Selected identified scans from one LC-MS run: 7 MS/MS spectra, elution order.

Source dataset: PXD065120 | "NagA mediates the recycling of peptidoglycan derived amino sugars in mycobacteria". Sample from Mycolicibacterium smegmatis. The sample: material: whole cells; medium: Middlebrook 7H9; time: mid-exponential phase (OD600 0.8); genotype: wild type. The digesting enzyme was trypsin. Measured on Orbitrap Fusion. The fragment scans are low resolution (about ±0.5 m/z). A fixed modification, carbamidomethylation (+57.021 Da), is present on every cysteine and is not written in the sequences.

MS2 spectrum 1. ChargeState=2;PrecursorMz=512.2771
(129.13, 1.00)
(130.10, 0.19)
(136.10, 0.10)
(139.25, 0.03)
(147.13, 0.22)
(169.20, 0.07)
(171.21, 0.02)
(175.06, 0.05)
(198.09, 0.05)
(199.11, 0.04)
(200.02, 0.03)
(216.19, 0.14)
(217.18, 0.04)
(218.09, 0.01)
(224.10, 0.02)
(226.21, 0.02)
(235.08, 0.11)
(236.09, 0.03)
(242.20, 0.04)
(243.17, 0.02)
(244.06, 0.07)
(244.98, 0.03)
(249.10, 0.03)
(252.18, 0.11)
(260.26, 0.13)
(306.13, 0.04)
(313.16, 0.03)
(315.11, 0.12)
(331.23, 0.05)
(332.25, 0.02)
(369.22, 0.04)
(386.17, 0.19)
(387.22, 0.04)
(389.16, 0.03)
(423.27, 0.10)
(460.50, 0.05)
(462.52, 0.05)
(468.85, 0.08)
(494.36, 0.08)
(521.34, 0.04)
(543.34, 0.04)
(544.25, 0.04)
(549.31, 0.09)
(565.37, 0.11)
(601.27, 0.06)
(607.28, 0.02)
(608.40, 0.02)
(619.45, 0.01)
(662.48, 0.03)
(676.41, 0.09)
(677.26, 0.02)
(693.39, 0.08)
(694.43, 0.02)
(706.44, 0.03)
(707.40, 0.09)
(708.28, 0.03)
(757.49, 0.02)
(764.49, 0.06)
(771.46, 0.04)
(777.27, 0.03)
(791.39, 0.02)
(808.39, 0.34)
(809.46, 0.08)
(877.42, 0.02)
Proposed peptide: SKDQAAYLK
Match confidence: near certain
Explained peaks:
ion	m/z
y1-H2O	129.13
Imm-Y	136.10
y1	147.13
b2-H2O	198.09
b2	216.19
y2-H2O	242.20
y2	260.26
b3-H2O	313.16
b3	331.23
y3	423.27
y8^2	468.85
y4	494.36
y5	565.37
b6	601.27
y6-NH3	676.41
y6-NH3 iso1	677.26
y6	693.39
y6 iso1	694.43
b7	764.49
y7	808.39
y7 iso1	809.46
b8	877.42

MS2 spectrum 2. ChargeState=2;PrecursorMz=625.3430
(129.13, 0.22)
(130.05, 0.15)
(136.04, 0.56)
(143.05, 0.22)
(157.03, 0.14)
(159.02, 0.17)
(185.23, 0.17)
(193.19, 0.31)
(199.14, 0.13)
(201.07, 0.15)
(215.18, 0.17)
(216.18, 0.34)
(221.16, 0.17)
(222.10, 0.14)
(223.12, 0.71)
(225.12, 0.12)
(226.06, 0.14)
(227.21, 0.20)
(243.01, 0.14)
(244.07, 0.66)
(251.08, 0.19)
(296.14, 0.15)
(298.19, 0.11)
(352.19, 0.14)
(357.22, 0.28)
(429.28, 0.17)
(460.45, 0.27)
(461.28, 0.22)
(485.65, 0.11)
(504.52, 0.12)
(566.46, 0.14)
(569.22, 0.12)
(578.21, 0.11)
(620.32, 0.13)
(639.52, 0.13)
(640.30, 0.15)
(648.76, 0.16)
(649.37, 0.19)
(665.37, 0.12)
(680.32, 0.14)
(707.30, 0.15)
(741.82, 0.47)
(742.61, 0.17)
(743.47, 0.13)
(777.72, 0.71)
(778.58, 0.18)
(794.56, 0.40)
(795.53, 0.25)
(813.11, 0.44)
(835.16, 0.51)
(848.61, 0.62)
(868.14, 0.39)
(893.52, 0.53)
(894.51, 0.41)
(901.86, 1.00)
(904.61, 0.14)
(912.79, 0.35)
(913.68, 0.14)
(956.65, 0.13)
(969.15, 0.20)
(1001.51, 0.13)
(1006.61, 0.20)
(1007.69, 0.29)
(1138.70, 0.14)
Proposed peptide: NEIVSFVSGGLK
Match confidence: very likely
Explained peaks:
ion	m/z
y1-H2O	129.13
a2	216.18
b2-H2O	226.06
b2	244.07
b3	357.22
y5	461.28
y7	707.30
y8	794.56
y8 iso1	795.53
y9	893.52
y10	1006.61

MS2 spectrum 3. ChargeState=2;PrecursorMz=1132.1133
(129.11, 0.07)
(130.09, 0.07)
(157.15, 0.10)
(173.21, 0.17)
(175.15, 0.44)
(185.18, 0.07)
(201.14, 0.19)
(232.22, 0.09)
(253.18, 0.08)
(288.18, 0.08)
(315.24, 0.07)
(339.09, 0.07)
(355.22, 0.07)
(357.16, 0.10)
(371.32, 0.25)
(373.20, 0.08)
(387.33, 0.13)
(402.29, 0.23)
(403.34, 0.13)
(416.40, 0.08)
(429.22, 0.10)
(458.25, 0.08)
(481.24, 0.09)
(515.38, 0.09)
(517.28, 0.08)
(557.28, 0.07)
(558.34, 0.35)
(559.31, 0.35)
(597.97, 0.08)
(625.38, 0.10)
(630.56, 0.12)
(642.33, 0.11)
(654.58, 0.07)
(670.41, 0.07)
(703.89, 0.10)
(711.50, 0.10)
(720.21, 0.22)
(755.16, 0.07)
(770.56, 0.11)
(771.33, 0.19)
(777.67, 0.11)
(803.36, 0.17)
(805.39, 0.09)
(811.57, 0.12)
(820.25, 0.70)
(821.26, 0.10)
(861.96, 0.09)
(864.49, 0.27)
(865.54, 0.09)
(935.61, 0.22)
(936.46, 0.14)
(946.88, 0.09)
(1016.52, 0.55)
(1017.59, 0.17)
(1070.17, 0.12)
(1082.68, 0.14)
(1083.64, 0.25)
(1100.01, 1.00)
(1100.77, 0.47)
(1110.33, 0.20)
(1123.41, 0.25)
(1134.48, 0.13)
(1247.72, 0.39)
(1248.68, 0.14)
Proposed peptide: TLRPHAETLIDGFGIPEQLR
Match confidence: very likely
Explained peaks:
ion	m/z
y1-H2O	157.15
y1	175.15
y2	288.18
b3	371.32
y3	416.40
y10-H2O^2	557.28
y5-NH3	625.38
y5	642.33
y12-H2O^2	670.41
b7	805.39
b15^2	811.57
y9	1016.52
y9 iso1	1017.59
prec-H2O^2	1123.41
b11	1247.72
b11 iso1	1248.68

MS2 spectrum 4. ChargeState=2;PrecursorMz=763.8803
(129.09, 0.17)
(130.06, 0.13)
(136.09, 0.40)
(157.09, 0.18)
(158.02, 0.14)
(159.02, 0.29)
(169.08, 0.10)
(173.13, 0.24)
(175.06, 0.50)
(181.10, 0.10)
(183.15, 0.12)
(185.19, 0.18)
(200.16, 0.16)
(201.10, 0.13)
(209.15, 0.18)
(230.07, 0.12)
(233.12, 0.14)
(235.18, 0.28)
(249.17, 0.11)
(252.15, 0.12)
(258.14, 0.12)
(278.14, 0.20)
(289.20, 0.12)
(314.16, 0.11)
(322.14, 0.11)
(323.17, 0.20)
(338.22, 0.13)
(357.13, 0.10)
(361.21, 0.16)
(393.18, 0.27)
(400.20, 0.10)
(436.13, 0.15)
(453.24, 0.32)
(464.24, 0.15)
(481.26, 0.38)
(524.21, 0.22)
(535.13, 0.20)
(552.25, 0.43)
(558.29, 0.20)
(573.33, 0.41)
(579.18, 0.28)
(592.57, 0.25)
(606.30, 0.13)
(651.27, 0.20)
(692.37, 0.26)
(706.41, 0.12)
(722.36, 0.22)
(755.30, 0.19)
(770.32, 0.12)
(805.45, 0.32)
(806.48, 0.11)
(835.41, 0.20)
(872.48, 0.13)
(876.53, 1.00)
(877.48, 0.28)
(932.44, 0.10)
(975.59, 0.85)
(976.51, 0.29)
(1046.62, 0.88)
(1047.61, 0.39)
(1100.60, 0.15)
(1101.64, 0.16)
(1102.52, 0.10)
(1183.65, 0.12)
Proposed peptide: DNGGHAVALLWSMR
Match confidence: near certain
Explained peaks:
ion	m/z
y1-H2O	157.09
Imm-W	159.02
y1	175.06
b2	230.07
y2-NH3	289.20
y3	393.18
a5	453.24
b5-NH3	464.24
b5	481.26
a6	524.21
b6-NH3	535.13
b6	552.25
y4	579.18
y10^2	592.57
b7	651.27
y5	692.37
y13^2	706.41
b8	722.36
y6	805.45
y6 iso1	806.48
b9	835.41
y7	876.53
y7 iso1	877.48
y8	975.59
y8 iso1	976.51
y9	1046.62
y9 iso1	1047.61
y10	1183.65

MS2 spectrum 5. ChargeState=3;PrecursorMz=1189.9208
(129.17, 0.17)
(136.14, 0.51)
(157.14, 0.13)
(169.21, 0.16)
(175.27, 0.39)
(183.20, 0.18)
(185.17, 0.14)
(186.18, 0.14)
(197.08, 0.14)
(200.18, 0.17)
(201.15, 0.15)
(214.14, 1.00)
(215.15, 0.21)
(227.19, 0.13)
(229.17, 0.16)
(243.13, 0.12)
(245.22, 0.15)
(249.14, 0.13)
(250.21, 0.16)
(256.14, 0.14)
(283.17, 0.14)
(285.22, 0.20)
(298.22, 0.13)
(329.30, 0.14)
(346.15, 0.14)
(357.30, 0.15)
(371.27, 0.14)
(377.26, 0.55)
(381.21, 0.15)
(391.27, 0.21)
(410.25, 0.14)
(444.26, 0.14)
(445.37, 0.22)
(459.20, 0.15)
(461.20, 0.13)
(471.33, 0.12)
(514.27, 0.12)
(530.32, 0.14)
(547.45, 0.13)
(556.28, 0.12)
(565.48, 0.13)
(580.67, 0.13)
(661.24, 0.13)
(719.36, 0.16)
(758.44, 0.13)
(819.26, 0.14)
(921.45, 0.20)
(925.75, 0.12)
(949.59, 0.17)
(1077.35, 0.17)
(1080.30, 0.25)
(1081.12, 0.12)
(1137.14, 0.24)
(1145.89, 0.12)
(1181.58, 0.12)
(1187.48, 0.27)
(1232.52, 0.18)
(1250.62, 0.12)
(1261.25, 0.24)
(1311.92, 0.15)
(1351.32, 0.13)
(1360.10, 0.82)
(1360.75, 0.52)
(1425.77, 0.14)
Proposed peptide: VNYLGGDMPTFTLNFSRPGNQVVGQYYNFLR
Match confidence: very likely
Explained peaks:
ion	m/z
Imm-Y	136.14
y1-H2O	157.14
y1	175.27
b2-NH3	197.08
b2	214.14
b3	377.26
b5-NH3	530.32
b5	547.45
b7	719.36
y19^3	758.44
y16^2	949.59
y18^2	1080.30
y20^2	1187.48
y23^2	1360.10

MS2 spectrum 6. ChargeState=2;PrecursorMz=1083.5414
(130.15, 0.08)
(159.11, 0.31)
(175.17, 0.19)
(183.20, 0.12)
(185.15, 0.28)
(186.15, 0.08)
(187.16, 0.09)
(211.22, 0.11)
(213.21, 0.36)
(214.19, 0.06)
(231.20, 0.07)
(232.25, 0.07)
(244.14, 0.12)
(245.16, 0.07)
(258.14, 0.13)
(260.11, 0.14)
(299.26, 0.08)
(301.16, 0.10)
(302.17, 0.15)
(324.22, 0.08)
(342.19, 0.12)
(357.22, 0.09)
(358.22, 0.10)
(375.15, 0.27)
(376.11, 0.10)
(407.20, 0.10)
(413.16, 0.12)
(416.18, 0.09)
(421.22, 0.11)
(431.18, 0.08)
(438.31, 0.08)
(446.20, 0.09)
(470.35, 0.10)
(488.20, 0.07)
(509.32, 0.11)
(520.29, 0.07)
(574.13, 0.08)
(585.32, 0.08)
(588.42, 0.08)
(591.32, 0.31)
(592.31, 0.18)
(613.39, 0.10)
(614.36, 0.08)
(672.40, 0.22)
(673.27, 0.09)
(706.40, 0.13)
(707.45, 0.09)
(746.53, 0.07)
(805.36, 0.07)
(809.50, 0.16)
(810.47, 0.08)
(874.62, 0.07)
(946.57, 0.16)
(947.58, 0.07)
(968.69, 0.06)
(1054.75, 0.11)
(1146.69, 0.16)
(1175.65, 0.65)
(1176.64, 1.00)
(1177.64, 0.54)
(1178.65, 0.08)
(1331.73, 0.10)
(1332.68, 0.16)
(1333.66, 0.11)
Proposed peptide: VIMQDFTGVPCIVDLATMR
Match confidence: very likely
Explained peaks:
ion	m/z
y1	175.17
a2	185.15
b2	213.21
y3	407.20
y10^2	588.42
y5	591.32
y6	706.40
y7	805.36
b8-H2O	874.62
y17-H2O^2	968.69
y10	1175.65
y12	1331.73

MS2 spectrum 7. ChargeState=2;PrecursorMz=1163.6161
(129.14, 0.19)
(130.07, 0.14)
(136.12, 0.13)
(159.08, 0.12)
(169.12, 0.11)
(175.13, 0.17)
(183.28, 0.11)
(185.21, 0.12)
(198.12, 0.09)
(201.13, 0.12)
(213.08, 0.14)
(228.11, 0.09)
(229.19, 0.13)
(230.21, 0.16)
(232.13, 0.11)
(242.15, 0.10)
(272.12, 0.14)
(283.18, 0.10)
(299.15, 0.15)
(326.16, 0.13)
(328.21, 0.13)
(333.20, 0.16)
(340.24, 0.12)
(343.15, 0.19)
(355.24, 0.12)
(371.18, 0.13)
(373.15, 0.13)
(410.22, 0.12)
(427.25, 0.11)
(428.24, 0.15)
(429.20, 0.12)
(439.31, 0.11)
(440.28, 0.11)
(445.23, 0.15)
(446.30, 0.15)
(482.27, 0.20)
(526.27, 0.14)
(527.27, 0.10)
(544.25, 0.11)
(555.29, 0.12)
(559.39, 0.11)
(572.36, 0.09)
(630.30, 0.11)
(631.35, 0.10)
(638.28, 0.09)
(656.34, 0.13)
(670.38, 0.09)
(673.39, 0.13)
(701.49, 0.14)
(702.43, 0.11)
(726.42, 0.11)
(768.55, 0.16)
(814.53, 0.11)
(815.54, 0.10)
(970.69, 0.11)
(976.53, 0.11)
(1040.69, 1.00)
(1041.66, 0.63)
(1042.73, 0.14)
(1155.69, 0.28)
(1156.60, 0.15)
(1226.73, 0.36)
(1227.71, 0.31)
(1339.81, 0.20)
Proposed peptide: GSATQVELSNLADPEIAALLTGR
Match confidence: near certain
Explained peaks:
ion	m/z
y1	175.13
b3-H2O	198.12
y2	232.13
b4-H2O	299.15
y3	333.20
b5-H2O	427.25
b5-NH3	428.24
b5	445.23
y4	446.30
b6-H2O	526.27
b6	544.25
y5	559.39
y6	630.30
b7-NH3	656.34
y13^2	670.38
b7	673.39
y7	701.49
y8	814.53
y10	1040.69
y10 iso1	1041.66
y11	1155.69
y11 iso1	1156.60
y12	1226.73
y12 iso1	1227.71
y13	1339.81